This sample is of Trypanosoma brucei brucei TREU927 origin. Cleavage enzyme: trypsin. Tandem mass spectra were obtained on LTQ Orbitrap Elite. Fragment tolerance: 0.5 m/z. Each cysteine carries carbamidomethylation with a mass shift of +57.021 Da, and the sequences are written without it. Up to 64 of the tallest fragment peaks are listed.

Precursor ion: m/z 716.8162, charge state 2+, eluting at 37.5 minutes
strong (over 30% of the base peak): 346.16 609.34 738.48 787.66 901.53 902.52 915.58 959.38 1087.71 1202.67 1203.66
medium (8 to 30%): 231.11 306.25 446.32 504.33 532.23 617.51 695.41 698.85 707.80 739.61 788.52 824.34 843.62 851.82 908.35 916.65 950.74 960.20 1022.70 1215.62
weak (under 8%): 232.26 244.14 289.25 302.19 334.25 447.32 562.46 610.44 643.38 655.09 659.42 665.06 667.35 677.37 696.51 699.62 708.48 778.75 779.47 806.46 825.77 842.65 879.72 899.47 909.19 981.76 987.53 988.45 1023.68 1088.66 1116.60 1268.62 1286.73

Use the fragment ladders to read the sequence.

Precursor m/z 716.8162, charge 2+, neutral mass 1431.618 Da.

Take water plus a proton (19.018) as the start and read the y series from the C-terminus:
y 446.32: +427.30 = a gap that this step does not resolve
y 609.34: +163.02 = Y
y 738.48: +129.14 = E
y 901.53: +163.05 = Y
y 1087.71: +186.18 = W
y 1202.67: +114.96 = D
From the final y ion to the full peptide (MH+): 229.96 = possibly D + D, or E + T, or M + V

Reading from the N-terminal end, the b series starts at a proton (1.007):
b2 231.11: +230.10 = possibly D + D, or E + T, or M + V
b3 346.16: +115.05 = D
b4 532.23: +186.07 = W
b5 695.41: +163.18 = Y
b6 824.34: +128.93 = E
b7 987.53: +163.19 = Y
b8 1116.60: +129.07 = E
b9 1215.62: +99.02 = V
b10 1286.73: +71.11 = A
From the last b ion to the whole peptide (MH+ - H2O): 127.88 = K/Q

Result: [230.10]DWYEYEVA(K/Q), incomplete where a mass is shown.

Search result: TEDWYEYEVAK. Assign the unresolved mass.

TE accounts for the 230.10 gap (calc. 230.090).
Peptide mass: 1431.619 Da (calculated).

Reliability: high
Assignments: b2+ at 231.11; b3+ at 346.16; y4+ at 446.32; y4+ 13C at 447.32; a4+ at 504.33; b4+ at 532.23; y5+ at 609.34; y5+ 13C at 610.44; a5+ at 667.35; b5-H2O+ at 677.37; b5+ at 695.41; b5+ 13C at 696.51; p-H2O++ at 707.80; y6+ at 738.48; y6+ 13C at 739.61; b6-H2O+ at 806.46; b6+ at 824.34; y7+ at 901.53; y7+ 13C at 902.52; b7+ at 987.53; y8+ at 1087.71; y8+ 13C at 1088.66; b8+ at 1116.60; y9+ at 1202.67; y9+ 13C at 1203.66; b9+ at 1215.62; b10-H2O+ at 1268.62; b10+ at 1286.73